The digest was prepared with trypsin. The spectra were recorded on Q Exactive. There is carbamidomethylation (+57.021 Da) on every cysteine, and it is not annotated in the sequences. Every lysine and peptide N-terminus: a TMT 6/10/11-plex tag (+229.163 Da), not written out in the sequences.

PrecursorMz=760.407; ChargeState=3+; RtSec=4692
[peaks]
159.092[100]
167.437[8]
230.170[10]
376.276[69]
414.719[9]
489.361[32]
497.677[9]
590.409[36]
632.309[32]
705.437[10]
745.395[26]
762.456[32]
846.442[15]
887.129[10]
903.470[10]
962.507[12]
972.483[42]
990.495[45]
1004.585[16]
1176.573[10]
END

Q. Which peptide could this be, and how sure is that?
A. DGTELTGSWVIEGDTLK (0.99)

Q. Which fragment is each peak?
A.
  376.28 y1+
  489.36 y2+
  590.41 y3+
  705.44 y4+
  762.46 y5+
  1004.59 y7+
  632.31 b4+
  745.40 b5+
  846.44 b6+
  903.47 b7+
  990.50 b8+
  1176.57 b9+
  972.48 b8-H2O+
  962.51 a8+
  159.09 imm W
  230.17 intact tag

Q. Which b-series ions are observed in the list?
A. b4, b5, b6, b7, b8 and b9.

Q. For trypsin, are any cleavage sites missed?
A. None.

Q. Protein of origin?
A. Fatty acid-binding protein, intestinal (fabp2, Q8AX65), residues 75 to 91.